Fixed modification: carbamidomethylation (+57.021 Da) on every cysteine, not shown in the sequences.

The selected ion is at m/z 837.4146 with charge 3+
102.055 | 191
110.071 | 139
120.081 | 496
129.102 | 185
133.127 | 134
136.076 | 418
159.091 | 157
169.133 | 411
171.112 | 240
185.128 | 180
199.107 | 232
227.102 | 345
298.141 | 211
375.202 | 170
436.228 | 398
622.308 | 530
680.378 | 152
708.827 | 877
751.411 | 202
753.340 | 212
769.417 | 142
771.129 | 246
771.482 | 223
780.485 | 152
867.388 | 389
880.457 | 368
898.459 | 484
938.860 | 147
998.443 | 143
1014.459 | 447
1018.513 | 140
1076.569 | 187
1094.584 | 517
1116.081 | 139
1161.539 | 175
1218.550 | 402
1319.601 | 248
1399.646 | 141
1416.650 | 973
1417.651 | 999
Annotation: 436.228 is y4, 622.308 is y5, 753.340 is y6, 867.388 is y7, 1014.459 is y8, 1161.539 is y9, 1218.550 is y10, 1319.601 is y11, 1416.650 is y12, 708.827 is y12^2, 769.417 is b7, 898.459 is b8, 1094.584 is b10, 680.378 is b6-18, 751.411 is b7-18, 880.457 is b8-18, 1076.569 is b10-18, 102.055 is a1, 171.112 is int. PT-28, 185.128 is int. LA, 199.107 is int. PT, 227.102 is int. EP, 298.141 is int. AEP, 120.081 is imm(F), 159.091 is imm(W), 1417.651 is y12 13C
Hits:
- EKQQLAAEPVPTGFFNMWGFGR (99%)
Elemental formula: C116H168N30O31S; Cleavages seen: 11 of 21

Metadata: This one is from Homo sapiens. The study asks which proteins lenalidomide targets for ubiquitination and degradation in myeloid cells relevant to del(5q) myelodysplastic syndrome. Triplex SILAC-labelled cells treated with DMSO or lenalidomide at several doses were mixed and analysed both after diGly (K-ε-GG) ubiquitin remnant enrichment and at the whole proteome level, each with two label-swapped replicates and basic reversed-phase fractionation. Experimental condition: extract: whole proteome; method: triplex SILAC (light/medium/heavy), basic reversed-phase fractionation, Q Exactive; silac mix: light lenalidomide 1 uM, medium lenalidomide 10 uM, heavy DMSO; fraction: 08. Digest: trypsin. The fragmentation method was HCD.